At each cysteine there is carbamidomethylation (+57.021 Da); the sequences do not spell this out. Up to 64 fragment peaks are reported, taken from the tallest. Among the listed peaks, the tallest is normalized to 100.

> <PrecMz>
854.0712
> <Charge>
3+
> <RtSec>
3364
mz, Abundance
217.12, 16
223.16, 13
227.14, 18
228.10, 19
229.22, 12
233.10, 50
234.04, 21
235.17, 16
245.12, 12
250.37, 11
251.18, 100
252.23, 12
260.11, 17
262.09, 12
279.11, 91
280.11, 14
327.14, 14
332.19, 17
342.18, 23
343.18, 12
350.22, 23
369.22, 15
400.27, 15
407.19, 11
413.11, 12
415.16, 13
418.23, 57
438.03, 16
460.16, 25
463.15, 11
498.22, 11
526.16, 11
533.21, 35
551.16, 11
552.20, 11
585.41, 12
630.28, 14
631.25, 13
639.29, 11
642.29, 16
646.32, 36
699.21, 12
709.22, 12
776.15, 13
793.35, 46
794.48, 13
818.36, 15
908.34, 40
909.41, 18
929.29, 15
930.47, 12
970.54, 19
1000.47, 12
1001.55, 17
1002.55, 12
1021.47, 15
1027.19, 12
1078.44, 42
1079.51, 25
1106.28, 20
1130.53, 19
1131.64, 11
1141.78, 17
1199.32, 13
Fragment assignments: 260.11 y2 +IK, 418.23 y4 +GT, 533.21 y5 +D, 646.32 y6 +L, 793.35 y7 +F, 908.34 y8 +D, 1021.47 y9 +L, 1078.44 y10 +G, 970.54 y17++, 1027.19 y18++ +L, 1106.28 y20++ +GT, 279.11 b2 +YD, 407.19 b4 +AG, 929.29 b9, 251.18 a2, 794.48 y7 isotope, 909.41 y8 isotope, 1079.51 y10 isotope
Leading candidate: YDAGTLGNHEFNYGLDFLDGTIK
How sure: very high
Modifications: none | Formula: C116H166N28O38 | Monoisotopic mass: 2559.1918 Da | Precursor mass error: -0.0 ppm | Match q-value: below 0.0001

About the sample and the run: Sample: Bacillus subtilis subsp. subtilis NCIB 3610 = ATCC 6051 = DSM 10. Experimental condition: strain: NCIB 3610; material: pellicle biofilm cells; time: 32 h. The peptides result from digestion with trypsin. Fragmentation technique: HCD. Fragment tolerance: 0.5 m/z.